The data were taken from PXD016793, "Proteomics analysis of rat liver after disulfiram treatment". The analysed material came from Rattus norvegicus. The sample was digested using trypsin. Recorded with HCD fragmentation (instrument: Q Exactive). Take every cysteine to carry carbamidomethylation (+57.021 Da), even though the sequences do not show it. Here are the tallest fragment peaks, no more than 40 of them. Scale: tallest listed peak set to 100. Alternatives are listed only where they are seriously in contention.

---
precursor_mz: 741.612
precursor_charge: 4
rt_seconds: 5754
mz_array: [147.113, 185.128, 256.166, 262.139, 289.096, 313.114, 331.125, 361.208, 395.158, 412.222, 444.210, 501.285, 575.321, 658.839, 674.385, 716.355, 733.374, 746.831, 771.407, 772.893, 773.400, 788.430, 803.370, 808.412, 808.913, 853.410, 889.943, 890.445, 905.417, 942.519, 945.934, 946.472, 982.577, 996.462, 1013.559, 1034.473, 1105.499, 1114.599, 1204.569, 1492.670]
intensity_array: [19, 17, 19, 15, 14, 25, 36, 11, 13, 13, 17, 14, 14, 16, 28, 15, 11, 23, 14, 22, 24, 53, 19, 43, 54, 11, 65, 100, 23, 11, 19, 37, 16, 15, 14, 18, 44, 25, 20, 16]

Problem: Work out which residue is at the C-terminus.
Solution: Lysine, i.e. K.

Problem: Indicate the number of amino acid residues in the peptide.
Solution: 27 residues in total.

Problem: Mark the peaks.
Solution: {"y1+ +K": 147.113, "y2+ +D": 262.139, "y3+ +V": 361.208, "y6+ +KED": 733.374, "y8+ +GN(deam)": 905.417, "y9+ +E": 1034.473, "y10+ +A": 1105.499, "y11+ +V": 1204.569, "y13+ +CQ": 1492.670, "y13++": 746.831, "y14++ +I": 803.370, "y17++ +GEV": 945.934, "y18++ +T": 996.462, "b5+": 575.321, "b6+ +V": 674.385, "b7+ +N": 788.430, "y6-NH3+": 716.355, "y8-H2O++": 444.210, "b7-NH3+": 771.407, "int PTVN": 412.222}

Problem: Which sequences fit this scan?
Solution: KTFPTVNPSTGEVICQVAEGN(deam)KEDVDK 0.95